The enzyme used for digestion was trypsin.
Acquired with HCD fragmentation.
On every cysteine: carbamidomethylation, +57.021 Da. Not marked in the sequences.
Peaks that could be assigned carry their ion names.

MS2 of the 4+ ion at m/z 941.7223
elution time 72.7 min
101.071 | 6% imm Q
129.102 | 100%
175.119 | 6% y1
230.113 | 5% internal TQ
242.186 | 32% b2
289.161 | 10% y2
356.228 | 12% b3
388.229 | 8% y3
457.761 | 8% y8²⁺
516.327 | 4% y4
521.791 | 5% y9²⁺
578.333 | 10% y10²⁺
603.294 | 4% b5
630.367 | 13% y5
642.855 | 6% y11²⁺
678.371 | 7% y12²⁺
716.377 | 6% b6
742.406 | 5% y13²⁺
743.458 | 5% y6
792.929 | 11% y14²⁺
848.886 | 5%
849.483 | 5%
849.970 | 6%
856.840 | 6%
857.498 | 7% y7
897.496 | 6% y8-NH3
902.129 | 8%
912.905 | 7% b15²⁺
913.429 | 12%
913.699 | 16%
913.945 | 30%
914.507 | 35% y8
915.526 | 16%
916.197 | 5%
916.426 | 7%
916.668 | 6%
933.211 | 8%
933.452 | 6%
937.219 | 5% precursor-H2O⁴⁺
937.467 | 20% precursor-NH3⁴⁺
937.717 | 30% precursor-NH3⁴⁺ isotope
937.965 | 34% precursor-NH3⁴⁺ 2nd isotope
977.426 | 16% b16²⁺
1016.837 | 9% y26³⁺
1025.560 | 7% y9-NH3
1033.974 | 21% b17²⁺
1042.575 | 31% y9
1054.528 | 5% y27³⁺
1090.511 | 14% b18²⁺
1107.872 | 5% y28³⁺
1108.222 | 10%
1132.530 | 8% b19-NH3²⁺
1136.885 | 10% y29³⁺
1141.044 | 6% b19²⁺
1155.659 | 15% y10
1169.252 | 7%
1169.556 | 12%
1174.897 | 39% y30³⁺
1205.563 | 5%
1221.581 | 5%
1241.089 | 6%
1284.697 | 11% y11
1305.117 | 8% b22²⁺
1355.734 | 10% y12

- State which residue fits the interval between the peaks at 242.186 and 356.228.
  Observed difference: 114.042. Matching residue: asparagine (N). Residue mass: 114.043.

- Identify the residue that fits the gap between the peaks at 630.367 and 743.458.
  The two peaks differ by 113.091; this matches leucine or isoleucine (L/I), residue mass 113.084.

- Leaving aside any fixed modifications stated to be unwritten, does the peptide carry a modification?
  None.

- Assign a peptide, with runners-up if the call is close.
  LKNSCISEEERDAYEELLTQAEIQGNINKVNR (98%)